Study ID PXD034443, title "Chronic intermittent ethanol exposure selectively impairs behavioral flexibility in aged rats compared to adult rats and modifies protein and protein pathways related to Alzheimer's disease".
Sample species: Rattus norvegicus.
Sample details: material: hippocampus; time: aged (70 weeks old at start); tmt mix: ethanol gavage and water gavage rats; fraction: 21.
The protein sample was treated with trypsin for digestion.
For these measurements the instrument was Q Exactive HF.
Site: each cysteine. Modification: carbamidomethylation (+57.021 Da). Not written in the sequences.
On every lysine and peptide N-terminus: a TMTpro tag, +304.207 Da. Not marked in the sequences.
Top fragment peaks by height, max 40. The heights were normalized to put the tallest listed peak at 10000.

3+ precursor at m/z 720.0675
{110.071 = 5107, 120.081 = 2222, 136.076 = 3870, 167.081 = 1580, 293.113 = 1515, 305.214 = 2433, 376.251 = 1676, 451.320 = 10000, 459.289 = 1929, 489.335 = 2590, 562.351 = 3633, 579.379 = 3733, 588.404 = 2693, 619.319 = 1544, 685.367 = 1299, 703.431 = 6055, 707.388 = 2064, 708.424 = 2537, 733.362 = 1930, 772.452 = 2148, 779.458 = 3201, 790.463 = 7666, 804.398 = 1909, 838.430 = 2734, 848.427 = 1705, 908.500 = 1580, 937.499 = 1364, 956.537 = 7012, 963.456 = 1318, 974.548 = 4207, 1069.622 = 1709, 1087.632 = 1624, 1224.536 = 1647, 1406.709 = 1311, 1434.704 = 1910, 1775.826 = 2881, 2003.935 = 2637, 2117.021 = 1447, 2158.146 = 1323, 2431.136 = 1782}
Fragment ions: y1 +K (451.320), y2 +Q (579.379), y3 +E (708.424), y4 +A (779.458), y5 +E (908.500), b1 +A (376.251), b2 +I (489.335), b3 +V (588.404), b4 +D (703.431), b5 +S (790.463), b7 +PS (974.548), b8 +I (1087.632), y2-NH3 (562.351), b5-H2O (772.452), b7-H2O (956.537), b8-H2O (1069.622), internal-YE (293.113), Imm-Y (136.076), whole tag (305.214)
Sequence: AIVDSPSIYEAEQK (prob. 99%)
Mods: only the fixed ones
Chemical formula: C84[13C]14H158N18[15N]4O31
Theoretical neutral mass: 2157.1814 Da
Bond coverage: 12 of 13
Precursor neutral mass: 2157.181 Da
Residues the ladder does not order: P6-S7